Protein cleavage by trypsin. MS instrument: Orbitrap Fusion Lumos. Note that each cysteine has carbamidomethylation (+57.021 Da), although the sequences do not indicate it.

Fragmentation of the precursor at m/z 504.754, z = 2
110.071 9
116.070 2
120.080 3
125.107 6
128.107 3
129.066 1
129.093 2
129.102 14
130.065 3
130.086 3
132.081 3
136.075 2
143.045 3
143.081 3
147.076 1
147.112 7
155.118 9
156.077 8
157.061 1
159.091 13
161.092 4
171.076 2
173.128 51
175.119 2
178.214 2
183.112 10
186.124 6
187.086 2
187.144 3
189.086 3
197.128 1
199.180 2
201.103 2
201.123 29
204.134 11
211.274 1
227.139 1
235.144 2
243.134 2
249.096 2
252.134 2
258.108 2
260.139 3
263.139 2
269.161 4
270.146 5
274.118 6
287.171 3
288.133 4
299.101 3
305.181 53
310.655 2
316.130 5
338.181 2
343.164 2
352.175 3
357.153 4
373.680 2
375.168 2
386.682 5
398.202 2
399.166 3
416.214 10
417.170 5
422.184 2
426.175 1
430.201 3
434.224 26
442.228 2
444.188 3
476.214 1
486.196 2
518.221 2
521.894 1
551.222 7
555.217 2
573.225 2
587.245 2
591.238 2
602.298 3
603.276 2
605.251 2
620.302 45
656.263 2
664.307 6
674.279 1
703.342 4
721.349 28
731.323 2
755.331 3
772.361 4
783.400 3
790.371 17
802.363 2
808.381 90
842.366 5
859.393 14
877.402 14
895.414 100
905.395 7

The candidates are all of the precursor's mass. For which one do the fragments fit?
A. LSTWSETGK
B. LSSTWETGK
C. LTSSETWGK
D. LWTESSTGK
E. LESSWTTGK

LSSTWETGK, listed as B.

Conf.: firm, 99%
Ion assignments:
y1-H2O	129.102
y1-NH3	130.086
y1	147.112
imm(W)	159.091
internal ST-CO	161.092
internal ST-H2O	171.076
a2	173.128
b2-H2O	183.112
y2-H2O	186.124
internal ST	189.086
b2	201.123
y2	204.134
internal TW-CO	260.139
b3-H2O	270.146
y3-H2O	287.171
internal TW	288.133
y3	305.181
y5++	310.655
internal WE	316.130
y6-H2O++	352.175
internal STW-H2O	357.153
internal STW	375.168
y4-H2O	416.214
y4	434.224
internal TWET	518.221
y5-H2O	602.298
y5-NH3	603.276
y5	620.302
y6-H2O	703.342
y6	721.349
y7-H2O	790.371
y7	808.381
y8-H2O	877.402
y8	895.414